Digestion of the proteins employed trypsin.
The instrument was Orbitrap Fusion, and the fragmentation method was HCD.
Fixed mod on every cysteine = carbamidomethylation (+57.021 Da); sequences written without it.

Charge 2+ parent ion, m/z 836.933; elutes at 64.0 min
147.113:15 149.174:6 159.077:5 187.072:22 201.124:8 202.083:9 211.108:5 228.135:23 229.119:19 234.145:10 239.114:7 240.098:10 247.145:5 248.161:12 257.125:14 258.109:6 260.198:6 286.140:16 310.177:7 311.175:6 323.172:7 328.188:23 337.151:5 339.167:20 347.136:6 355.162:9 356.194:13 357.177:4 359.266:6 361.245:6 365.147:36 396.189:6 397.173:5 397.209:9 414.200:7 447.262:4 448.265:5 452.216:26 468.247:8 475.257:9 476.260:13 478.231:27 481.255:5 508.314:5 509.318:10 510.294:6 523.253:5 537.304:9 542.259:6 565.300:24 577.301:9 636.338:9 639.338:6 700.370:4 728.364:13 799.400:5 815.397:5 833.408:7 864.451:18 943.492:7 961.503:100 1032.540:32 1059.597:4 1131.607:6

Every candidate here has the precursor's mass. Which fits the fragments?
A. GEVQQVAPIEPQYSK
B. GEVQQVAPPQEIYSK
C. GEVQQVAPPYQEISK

B.

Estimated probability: 99%
Matched peaks: y1 (147.11), a2 (159.08), b2 (187.07), y2 (234.15), b3 (286.14), internal-PPQ (323.17), internal-PQE-H2O (337.15), internal-EVQ-H2O (339.17), internal-PQE (355.16), internal-VQQ (356.19), internal-EVQ (357.18), b4-H2O (396.19), b4-NH3 (397.17), y3 (397.21), b4 (414.20), internal-PPQE (452.22), internal-PQEI (468.25), y8 2+ (481.26), y4 (510.29), b5 (542.26), internal-PPQEI (565.30), y5 (639.34), internal-PPQEIY (728.36), y7 (864.45), y8-H2O (943.49), y8 (961.50), y9 (1032.54), y10 (1131.61)